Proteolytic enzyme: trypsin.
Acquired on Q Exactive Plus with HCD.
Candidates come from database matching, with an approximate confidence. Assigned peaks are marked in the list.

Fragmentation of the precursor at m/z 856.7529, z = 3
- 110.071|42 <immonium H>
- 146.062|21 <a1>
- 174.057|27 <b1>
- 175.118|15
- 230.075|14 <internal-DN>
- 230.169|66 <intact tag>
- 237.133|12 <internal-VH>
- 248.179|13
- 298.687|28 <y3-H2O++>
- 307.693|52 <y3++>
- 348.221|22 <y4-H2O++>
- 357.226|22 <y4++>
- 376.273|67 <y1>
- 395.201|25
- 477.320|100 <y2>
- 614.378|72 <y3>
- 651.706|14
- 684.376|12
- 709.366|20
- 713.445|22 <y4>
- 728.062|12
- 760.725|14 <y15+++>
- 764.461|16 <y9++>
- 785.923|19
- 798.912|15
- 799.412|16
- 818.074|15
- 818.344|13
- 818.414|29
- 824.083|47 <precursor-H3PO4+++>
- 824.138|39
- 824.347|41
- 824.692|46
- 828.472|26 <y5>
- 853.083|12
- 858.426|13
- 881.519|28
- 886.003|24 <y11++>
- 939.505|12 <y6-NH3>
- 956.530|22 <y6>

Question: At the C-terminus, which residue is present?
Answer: K, lysine.

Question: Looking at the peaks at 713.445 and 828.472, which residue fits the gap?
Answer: gap=115.027; residue=aspartate (D); residue mass=115.027

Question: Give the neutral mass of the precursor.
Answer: (m/z − 1.00728) × 3 = 2567.237 Da.

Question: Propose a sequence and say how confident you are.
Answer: [Acetyl]-MDNDS[Phospho]INEK[TMT6plex]TLQDVHTK[TMT6plex] (99%)